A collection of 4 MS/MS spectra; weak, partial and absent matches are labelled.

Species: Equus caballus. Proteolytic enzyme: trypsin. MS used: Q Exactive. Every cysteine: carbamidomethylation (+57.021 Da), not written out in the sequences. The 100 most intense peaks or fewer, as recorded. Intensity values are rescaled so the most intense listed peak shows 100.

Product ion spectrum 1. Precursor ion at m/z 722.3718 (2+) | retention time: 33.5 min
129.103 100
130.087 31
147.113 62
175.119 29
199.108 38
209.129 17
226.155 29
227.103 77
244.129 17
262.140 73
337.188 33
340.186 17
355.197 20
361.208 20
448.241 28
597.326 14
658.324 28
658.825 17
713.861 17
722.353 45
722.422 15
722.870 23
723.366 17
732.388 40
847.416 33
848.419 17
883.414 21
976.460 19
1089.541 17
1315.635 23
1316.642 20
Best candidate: KPEIEN(deam)GNLSVDK (prob. 98%)
Peak identities: 147.113 y1 +K | 262.140 y2 +D | 361.208 y3 +V | 448.241 y4 +S | 732.388 y7 +GNL | 847.416 y8 +N(deam) | 976.460 y9 +E | 1089.541 y10 +I | 1315.635 y12 +PE | 658.324 y12^2+ | 226.155 b2 +KP | 355.197 b3 +E | 597.326 b5 +IE | 883.414 b8 +N(deam)GN | 129.103 y1-H2O | 130.087 y1-NH3 | 244.129 y2-H2O | 209.129 b2-NH3 | 337.188 b3-H2O | 713.861 prec-NH3^2+ | 199.108 int PE-CO | 227.103 int PE | 340.186 int PEI | 658.825 y12^2+ isotope | 848.419 y8 isotope | 1316.642 y12 isotope

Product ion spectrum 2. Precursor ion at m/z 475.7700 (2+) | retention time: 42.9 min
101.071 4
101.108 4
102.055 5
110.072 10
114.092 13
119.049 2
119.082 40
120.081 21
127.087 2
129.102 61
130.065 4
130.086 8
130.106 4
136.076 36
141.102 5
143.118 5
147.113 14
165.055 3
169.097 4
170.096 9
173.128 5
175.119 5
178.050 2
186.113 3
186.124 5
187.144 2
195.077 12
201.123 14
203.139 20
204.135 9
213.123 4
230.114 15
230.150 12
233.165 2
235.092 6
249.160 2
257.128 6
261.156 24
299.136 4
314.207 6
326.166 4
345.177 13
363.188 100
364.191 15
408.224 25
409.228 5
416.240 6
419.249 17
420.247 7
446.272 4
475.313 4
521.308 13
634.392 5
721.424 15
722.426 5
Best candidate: TQSILFGGK (prob. 99%)
Peak identities: 147.113 y1 +K | 204.135 y2 +G | 261.156 y3 +G | 408.224 y4 +F | 521.308 y5 +L | 634.392 y6 +I | 721.424 y7 +S | 230.114 b2 +TQ | 129.102 y1-H2O | 130.086 y1-NH3 | 186.124 y2-H2O | 416.240 y8-H2O^2+ | 299.136 b3-H2O | 314.207 int SIL | 101.071 Imm-Q | 101.108 Imm-K | 120.081 Imm-F | 130.106 y1-H2O isotope | 409.228 y4 isotope | 722.426 y7 isotope

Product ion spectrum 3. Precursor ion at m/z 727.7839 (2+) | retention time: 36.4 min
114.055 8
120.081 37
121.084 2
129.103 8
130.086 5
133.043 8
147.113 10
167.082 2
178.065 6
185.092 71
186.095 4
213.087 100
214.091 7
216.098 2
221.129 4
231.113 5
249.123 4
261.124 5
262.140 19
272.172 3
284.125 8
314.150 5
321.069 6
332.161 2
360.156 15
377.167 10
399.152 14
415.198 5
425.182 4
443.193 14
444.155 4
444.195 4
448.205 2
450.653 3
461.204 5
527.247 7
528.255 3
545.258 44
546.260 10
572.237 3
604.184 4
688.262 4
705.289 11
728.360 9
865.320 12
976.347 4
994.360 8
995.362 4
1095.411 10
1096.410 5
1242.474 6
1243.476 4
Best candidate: (+26)-ADFTECCPADDK (prob. 85%)
Peak identities: 147.113 y1 +K | 262.140 y2 +D | 377.167 y3 +D | 448.205 y4 +A | 545.258 y5 +P | 705.289 y6 +C | 865.320 y7 +C | 994.360 y8 +E | 1095.411 y9 +T | 1242.474 y10 +F | 213.087 b2 +(+26)-AD | 360.156 b3 +F | 461.204 b4 +T | 129.103 y1-H2O | 130.086 y1-NH3 | 527.247 y5-H2O | 688.262 y6-NH3 | 976.347 y8-H2O | 443.193 b4-H2O | 572.237 b5-H2O | 185.092 a2 | 332.161 a3 | 221.129 int FT-CO | 231.113 int FT-H2O | 249.123 int FT | 284.125 int PAD | 321.069 int CC | 399.152 int PADD | 444.155 int CPAD | 120.081 Imm-F | 133.043 Imm-C(cam) | 121.084 Imm-F isotope | 186.095 a2 isotope | 214.091 b2 isotope | 444.195 b4-H2O isotope | 528.255 y5-H2O isotope | 546.260 y5 isotope | 995.362 y8 isotope | 1096.410 y9 isotope | 1243.476 y10 isotope

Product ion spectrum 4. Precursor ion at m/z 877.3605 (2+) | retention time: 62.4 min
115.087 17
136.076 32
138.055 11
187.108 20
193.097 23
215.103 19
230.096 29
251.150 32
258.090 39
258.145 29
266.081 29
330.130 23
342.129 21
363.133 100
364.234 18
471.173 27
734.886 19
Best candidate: DVDIDSYPDEELPCS (prob. 70%)
Peak identities: 266.081 y2 +CS | 363.133 y3 +P | 215.103 b2 +DV | 330.130 b3 +D | 187.108 a2 | 230.096 int PC-CO | 258.090 int PC | 342.129 int PDE | 471.173 int PDEE | 136.076 Imm-Y